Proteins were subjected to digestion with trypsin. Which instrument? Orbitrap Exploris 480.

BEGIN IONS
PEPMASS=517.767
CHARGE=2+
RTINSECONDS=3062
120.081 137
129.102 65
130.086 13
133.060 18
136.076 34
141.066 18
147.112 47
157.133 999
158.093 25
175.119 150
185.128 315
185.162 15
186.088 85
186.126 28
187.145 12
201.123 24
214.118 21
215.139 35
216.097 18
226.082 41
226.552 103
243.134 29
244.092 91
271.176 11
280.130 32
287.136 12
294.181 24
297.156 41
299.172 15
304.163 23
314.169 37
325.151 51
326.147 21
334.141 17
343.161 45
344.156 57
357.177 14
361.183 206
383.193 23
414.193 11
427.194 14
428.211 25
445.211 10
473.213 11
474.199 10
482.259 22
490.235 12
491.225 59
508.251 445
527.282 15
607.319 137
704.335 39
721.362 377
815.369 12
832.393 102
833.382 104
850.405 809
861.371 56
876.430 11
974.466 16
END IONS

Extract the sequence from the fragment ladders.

With a charge of 2+, the precursor at m/z 517.767 amounts to 1033.519 Da as a neutral molecule.

The y series is read from the C-terminus and starts from water plus a proton (19.018):
y1 175.119: +156.101 = R
y2 304.163: +129.044 = E
y3 361.183: +57.020 = G
y4 508.251: +147.068 = F
y5 607.319: +99.068 = V
y6 721.362: +114.043 = N
y7 850.405: +129.043 = E
Interval from the last y ion to the full peptide (MH+): 184.12 = a mass that would fit A + L/I

The b-ion series, read from the N-terminus, with a start of 1.007 (one proton):
b2 185.128: +184.121 = a mass that would fit A + L/I
b3 314.169: +129.041 = E
b4 428.211: +114.042 = N
b5 527.282: +99.071 = V

What the steps support is (184.121 Da)ENVFGER; they leave the rest open.

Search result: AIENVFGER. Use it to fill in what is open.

AI accounts for the 184.121 gap (calc. 184.121).
Total: 1033.519 Da calculated, 1033.519 Da from the precursor.

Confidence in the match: very high, 99%
Ion assignments: imm F (120.081), a(2) (157.133), y(1)-NH3 (158.093), y(1) (175.119), b(2) (185.128), internal-NV (214.118), internal-IE-CO (215.139), internal-EN-CO (216.097), internal-EN-H2O (226.082), internal-IE (243.134), internal-EN (244.092), y(2)-NH3 (287.136), y(2) (304.163), b(3) (314.169), internal-ENV-H2O (325.151), internal-FGE (334.141), internal-ENV (343.161), y(3)-NH3 (344.156), internal-IEN (357.177), y(3) (361.183), b(4) (428.211), y(4)-H2O (490.235), y(4)-NH3 (491.225), y(4) (508.251), b(5) (527.282), y(5) (607.319), y(6)-NH3 (704.335), y(6) (721.362), y(7)-H2O (832.393), y(7)-NH3 (833.382), y(7) (850.405)